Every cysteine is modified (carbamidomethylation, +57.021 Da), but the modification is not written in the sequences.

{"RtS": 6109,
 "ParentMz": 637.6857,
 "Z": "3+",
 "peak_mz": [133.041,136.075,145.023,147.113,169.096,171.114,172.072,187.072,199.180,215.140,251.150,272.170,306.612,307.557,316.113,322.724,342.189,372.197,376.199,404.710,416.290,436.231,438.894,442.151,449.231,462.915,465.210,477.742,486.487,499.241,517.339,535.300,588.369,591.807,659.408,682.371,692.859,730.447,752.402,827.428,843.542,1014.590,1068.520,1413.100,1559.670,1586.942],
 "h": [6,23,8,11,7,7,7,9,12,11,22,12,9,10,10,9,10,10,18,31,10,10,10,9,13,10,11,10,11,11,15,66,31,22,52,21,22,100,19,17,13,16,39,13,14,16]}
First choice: HLGGAVFSGAGNIAAATGLVK
How sure: very high
Competing matches: n/a
Precursor mass error: -1.1 ppm; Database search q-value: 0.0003; Protein match: Beta-synuclein (Sncb, Q91ZZ3); Protein positions: 64-84; Order not fixed by the main ion series: H1-L2, G3-A5, S8-A10, G18-V20
Annotated peaks:
147.11 y1
171.11 internal LG
172.07 internal GN
251.15 b2
376.20 b8-H2O++
404.71 b9-H2O++
416.29 y4
436.23 b5
449.23 b10++
477.74 b11++
517.34 y5
535.30 b6
588.37 y6
659.41 y7
682.37 b7
730.45 y8
843.54 y9
1014.59 y11
1068.52 b12

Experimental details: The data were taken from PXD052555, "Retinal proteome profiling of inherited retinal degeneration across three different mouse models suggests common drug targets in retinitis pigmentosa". The sample was sourced from Mus musculus. Sample details: material: retina; genotype: wild type; health: healthy; time: postnatal day 38; setting: dark rearing to postnatal day 28, then cyclic light rearing for 9 days; sex: male. The protease here was trypsin. Instrument: Q Exactive, HCD.